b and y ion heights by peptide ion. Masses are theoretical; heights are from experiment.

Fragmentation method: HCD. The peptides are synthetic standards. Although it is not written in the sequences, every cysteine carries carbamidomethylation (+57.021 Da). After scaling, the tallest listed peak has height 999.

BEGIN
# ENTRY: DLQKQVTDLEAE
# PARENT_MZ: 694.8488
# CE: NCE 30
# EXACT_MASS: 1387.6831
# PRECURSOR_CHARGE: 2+
# mass/charge	Abundance	ion
148.060	879	y1
219.098	999	y2
229.118	320	b2
348.140	70	y3
357.177	140	b3
407.227	80	b7(2+)
464.740	290	b8(2+)
485.272	60	b4
521.282	140	b9(2+)
585.804	50	b10(2+)
613.330	200	b5
712.399	370	b6
813.446	170	b7
928.473	729	b8
1032.521	50	y9
1041.557	230	b9
1170.600	230	b10
1241.637	50	b11
END

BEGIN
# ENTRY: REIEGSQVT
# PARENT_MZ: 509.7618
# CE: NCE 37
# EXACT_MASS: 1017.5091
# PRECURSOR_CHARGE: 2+
# mass/charge	Abundance	ion
120.066	220	y1
219.134	90	y2
336.669	60	b6(2+)
399.235	100	b3
528.278	240	b4
585.299	250	b5
672.331	260	b6
800.390	999	b7
899.458	50	b8
END

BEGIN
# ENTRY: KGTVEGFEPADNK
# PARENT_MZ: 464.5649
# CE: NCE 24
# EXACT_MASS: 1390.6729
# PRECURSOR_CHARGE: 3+
# mass/charge	Abundance	ion
147.113	20	y1
258.145	10	b5(2+)
261.156	130	y2
272.640	519	y5(2+)
286.656	20	b6(2+)
360.190	10	b7(2+)
376.183	60	y3
386.240	50	b4
424.711	10	b8(2+)
447.220	100	y4
515.282	90	b5
544.273	999	y5
572.304	430	b6
673.315	70	y6
719.372	509	b7
848.415	210	b8
END

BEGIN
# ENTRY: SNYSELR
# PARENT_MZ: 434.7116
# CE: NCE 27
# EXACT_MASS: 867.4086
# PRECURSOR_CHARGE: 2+
# mass/charge	Abundance	ion
175.119	110	y1
202.082	559	b2
288.203	270	y2
334.174	60	y5(2+)
365.146	30	b3
417.246	400	y3
504.278	729	y4
667.341	999	y5
781.384	40	y6
END

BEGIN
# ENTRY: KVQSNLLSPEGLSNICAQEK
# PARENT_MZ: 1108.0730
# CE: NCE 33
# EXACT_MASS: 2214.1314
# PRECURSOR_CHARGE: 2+
# mass/charge	Abundance	ion
147.113	50	y1
276.155	150	y2
356.229	200	b3
404.214	150	y3
475.251	300	y4
557.304	70	b5
635.282	699	y5
670.388	300	b6
748.366	130	y6
783.472	380	b7
862.409	210	y7
870.504	559	b8
949.441	350	y8
1096.600	110	b10
1119.546	340	y10
1266.705	50	b12
1345.642	999	y12
1432.674	480	y13
1545.758	170	y14
END

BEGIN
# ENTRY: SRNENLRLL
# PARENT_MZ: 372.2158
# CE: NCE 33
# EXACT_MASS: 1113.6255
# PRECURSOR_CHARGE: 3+
# mass/charge	Abundance	ion
132.102	430	y1
179.595	10	b3(2+)
244.140	420	b2
245.186	160	y2
358.183	739	b3
401.287	999	y3
435.731	320	b7(2+)
487.226	649	b4
514.304	70	y8(2+)
514.371	889	y4
601.269	350	b5
628.414	270	y5
714.353	140	b6
757.457	10	y6
END

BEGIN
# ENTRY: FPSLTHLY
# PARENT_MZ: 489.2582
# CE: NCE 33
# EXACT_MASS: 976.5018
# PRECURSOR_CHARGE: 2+
# mass/charge	Abundance	ion
182.081	130	y1
245.128	150	b2
295.165	140	y2
332.160	30	b3
342.179	80	b6(2+)
398.721	10	b7(2+)
415.724	999	y7(2+)
432.224	210	y3
533.272	160	y4
546.292	30	b5
646.356	130	y5
683.351	140	b6
733.388	559	y6
830.441	250	y7
END